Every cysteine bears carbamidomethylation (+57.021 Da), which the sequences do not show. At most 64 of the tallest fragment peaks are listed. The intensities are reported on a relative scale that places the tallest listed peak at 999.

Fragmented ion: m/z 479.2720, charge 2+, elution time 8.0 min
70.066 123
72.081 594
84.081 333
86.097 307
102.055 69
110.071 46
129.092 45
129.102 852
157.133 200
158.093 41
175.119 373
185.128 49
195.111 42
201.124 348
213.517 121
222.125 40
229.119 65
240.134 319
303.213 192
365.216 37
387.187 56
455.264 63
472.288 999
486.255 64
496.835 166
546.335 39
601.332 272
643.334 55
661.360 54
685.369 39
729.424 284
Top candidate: VEKEPTVR (95%)
Calculated monoisotopic mass: 956.5291 Da | Explained intensity: 59% | Protein: Large ribosomal subunit protein bL19 (rplS, N0BC26) | Location: 51-58 | Observed mass: 956.529 Da | Order not fixed by the main ion series: V1-E2, P5-V7
Annotated peaks: 70.07 = Imm-P | 72.08 = Imm-V | 84.08 = Imm-K-NH3 | 102.06 = Imm-E | 158.09 = y1-NH3+ | 175.12 = y1+ | 201.12 = a2+ | 229.12 = b2+ | 365.22 = y6++ | 387.19 = int. EKE | 455.26 = y4-NH3+ | 472.29 = y4+ | 486.26 = b4+ | 601.33 = y5+ | 729.42 = y6+

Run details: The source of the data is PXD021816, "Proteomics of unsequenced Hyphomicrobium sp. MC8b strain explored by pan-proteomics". Sample species: Hyphomicrobium sp. MC8b. Sample details: strain: MC8b; material: cells; medium: mineral minimal medium; time: exponential phase; genome: PRJEB40967. The sample was digested using trypsin. Instrument of acquisition: Q Exactive HF.